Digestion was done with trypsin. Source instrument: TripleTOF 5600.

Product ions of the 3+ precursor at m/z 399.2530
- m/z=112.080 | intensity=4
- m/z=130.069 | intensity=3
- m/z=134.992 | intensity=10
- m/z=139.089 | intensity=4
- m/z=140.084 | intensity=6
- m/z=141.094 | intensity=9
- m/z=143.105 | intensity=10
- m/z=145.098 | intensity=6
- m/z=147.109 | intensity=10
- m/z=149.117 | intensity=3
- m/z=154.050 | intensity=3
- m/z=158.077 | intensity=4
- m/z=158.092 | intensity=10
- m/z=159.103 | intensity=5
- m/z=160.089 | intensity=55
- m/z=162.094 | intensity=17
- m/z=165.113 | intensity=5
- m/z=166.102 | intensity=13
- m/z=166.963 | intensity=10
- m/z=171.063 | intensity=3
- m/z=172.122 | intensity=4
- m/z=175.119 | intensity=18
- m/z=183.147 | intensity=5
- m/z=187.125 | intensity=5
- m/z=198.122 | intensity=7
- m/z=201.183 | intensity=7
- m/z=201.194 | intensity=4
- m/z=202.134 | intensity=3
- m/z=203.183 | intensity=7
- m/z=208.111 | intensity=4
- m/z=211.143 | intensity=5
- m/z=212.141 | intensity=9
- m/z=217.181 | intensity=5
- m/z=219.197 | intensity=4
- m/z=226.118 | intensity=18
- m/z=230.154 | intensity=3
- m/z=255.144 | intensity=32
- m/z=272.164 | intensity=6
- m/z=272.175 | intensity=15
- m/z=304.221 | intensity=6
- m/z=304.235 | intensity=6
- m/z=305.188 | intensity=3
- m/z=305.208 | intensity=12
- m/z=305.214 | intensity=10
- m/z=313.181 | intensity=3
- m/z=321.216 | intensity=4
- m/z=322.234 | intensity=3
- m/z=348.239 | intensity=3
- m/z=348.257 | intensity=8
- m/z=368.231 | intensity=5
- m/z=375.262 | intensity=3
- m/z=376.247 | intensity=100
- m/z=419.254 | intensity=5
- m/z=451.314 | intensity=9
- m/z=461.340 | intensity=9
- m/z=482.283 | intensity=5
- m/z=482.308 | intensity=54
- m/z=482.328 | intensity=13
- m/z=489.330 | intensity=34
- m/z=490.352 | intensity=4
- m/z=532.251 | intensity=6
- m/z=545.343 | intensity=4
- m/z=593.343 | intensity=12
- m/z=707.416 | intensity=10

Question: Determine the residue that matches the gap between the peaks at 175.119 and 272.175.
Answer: Peak-to-peak difference 97.056; matches proline (P), residue mass 97.053.

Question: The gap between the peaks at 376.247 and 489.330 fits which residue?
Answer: The difference is 113.083, which corresponds to leucine or isoleucine (L/I), residue mass 113.084.

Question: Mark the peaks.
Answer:
175.119 y1 +R
272.175 y2 +P
482.308 y4 +PL
707.416 y6 +PQ
376.247 b1 +(+304.21)-A
489.330 b2 +L
158.092 y1-NH3
255.144 y2-NH3
368.231 y3-NH3
593.343 y5-NH3
348.257 a1
461.340 a2
183.147 LP-CO internal
198.122 PQ-CO internal
211.143 LP internal
226.118 PQ internal
305.214 cleaved tag

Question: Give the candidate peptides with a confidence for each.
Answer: (+304.21)-ALPQPLPR - 99%

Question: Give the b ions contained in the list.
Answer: b1 and b2.